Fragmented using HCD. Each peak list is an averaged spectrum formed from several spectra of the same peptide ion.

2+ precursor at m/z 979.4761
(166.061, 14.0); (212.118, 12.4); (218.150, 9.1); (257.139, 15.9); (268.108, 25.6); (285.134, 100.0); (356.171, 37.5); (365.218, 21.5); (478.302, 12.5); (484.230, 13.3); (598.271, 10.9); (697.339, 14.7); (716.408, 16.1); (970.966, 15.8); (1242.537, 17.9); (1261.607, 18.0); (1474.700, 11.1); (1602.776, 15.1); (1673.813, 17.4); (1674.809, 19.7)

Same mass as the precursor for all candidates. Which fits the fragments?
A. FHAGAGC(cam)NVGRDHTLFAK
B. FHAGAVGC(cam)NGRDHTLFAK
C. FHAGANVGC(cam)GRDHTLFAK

C = FHAGANVGC(cam)GRDHTLFAK.

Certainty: near certain
Fragment matches: 218.150 y2 +AK, 365.218 y3 +F, 478.302 y4 +L, 716.408 y6 +HT, 1261.607 y11, 1602.776 y15, 1673.813 y16 +A, 285.134 b2 +FH, 356.171 b3 +A, 484.230 b5 +GA, 598.271 b6 +N, 697.339 b7 +V, 1242.537 b12, 257.139 a2, 970.966 parent-NH3++, 1674.809 y16 isotope